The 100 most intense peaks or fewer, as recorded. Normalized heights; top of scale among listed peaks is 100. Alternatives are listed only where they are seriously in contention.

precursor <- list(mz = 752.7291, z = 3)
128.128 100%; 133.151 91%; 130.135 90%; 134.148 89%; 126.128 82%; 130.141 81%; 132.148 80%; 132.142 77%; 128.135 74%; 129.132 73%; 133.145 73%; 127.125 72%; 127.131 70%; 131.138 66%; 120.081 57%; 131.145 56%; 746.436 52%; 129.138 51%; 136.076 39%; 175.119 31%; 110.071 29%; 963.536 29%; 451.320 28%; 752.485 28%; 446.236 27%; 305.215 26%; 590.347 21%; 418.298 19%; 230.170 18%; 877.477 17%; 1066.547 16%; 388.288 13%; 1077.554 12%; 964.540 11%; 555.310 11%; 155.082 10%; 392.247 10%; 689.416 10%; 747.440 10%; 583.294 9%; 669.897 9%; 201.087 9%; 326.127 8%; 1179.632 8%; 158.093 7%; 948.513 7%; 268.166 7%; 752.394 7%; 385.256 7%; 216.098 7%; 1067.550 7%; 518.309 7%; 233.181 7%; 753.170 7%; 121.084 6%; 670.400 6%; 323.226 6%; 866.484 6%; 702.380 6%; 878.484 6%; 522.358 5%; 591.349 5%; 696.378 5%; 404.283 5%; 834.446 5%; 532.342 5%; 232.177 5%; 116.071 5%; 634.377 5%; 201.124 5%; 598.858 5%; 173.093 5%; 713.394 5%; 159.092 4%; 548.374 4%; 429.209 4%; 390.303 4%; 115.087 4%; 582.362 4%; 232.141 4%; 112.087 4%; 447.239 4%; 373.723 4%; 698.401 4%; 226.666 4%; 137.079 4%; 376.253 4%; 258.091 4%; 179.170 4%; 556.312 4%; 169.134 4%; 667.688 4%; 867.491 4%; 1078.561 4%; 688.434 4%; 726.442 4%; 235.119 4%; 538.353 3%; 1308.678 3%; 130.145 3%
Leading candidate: [TMTpro]-LGDVGMAELCPGLLHPSSR
Posterior probability: 99%
Next best: none found
Molecular formula: C91[13C]7H163N25[15N]2O29S2; Mass error: -3.2 ppm; Bonds covered: 14 of 18; Taxon: Homo sapiens; Precursor neutral mass: 2255.165 Da; Order not fixed by the main ion series: G2-D3, G12-L13, P16-S18
Peak annotations: 175.12 (y1), 446.24 (y4), 583.29 (y5), 696.38 (y6), 866.48 (y8), 963.54 (y9), 1066.55 (y10), 1179.63 (y11), 1308.68 (y12), 418.30 (b1), 590.35 (b3), 689.42 (b4), 746.44 (b5), 877.48 (b6), 948.51 (b7), 1077.55 (b8), 158.09 (y1-NH3), 429.21 (y4-NH3), 390.30 (a1), 258.09 (internal-CPG), 268.17 (internal-PGL), 518.31 (internal-PGLLH), 110.07 (immonium H), 112.09 (immonium R-NH3), 305.22 (tag ion), 126.13 (tag reporter), 127.13 (tag reporter), 127.13 (tag reporter), 128.13 (tag reporter), 128.14 (tag reporter), 129.13 (tag reporter), 129.14 (tag reporter), 130.14 (tag reporter), 130.14 (tag reporter), 130.15 (tag reporter), 131.14 (tag reporter), 131.15 (tag reporter), 132.14 (tag reporter), 132.15 (tag reporter), 133.15 (tag reporter), 133.15 (tag reporter), 134.15 (tag reporter), 447.24 (y4+i), 591.35 (b3+i), 747.44 (b5+i), 867.49 (y8+i), 878.48 (b6+i), 964.54 (y9+i), 1067.55 (y10+i), 1078.56 (b8+i)

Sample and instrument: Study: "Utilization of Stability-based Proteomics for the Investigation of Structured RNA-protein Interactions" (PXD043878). The origin of the sample is Homo sapiens. Proteolytic enzyme: trypsin. Acquisition: HCD on Orbitrap Exploris 480.